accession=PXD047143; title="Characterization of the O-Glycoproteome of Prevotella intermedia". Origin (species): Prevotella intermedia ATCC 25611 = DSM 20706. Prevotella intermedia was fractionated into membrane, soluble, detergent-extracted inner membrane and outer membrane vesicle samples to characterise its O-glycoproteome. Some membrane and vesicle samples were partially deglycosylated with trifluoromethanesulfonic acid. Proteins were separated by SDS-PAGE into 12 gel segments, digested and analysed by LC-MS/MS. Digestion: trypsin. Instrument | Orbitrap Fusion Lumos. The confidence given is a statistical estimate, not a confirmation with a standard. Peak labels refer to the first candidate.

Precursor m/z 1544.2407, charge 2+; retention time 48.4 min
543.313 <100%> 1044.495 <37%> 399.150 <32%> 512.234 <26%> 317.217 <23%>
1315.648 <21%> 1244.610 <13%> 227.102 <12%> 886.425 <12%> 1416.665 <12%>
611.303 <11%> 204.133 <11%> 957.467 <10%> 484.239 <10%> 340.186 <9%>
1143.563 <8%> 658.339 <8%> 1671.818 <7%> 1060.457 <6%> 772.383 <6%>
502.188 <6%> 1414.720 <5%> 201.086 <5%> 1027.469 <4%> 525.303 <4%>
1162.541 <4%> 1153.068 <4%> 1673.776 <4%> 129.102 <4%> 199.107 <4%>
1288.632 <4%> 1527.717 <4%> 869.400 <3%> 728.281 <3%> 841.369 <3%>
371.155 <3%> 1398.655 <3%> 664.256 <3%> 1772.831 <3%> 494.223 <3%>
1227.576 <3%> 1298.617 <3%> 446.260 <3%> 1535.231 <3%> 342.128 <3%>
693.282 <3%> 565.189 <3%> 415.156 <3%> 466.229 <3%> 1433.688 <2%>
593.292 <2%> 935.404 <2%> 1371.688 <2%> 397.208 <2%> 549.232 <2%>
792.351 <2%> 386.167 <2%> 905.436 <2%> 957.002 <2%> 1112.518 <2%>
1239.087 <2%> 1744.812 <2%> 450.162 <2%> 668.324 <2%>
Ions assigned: y(1)-H2O at 129.102, PE-CO internal at 199.107, AE internal at 201.086, y(2) at 204.133, PE internal at 227.102, y(3) at 317.217, PEI internal at 340.186, DPE internal at 342.128, a(4) at 371.155, VGDN internal at 386.167, PEIG internal at 397.208, b(4) at 399.150, ANND internal at 415.156, y(4) at 446.260, GDNY internal at 450.162, a(5) at 484.239, b(5)-H2O at 494.223, b(5) at 512.234, y(5)-H2O at 525.303, y(5) at 543.313, b(6)-H2O at 593.292, b(6) at 611.303, y(6) at 658.339, b(7) at 668.324, y(7) at 772.383, y(8)-NH3 at 869.400, y(8) at 886.425, y(18)++ at 957.002, y(9) at 957.467, y(10)-NH3 at 1027.469, y(10) at 1044.495, b(10) at 1060.457, y(11) at 1143.563, y(21)++ at 1153.068, y(12)-NH3 at 1227.576, y(23)++ at 1239.087, y(12) at 1244.610, y(24)++ at 1288.632, y(13)-NH3 at 1298.617, y(13) at 1315.648, b(13)-H2O at 1398.655, y(14) at 1414.720, b(13) at 1416.665, p-H2O++ at 1535.231, y(16) at 1671.818, b(15) at 1673.776, b(16) at 1772.831
ID: (-18.01)-ESAEIVGDNYDKIEQVATVSANNDPEIGK
Probability: 0.75
Alternative assignments: none found
Neutral mass: 3086.467 Da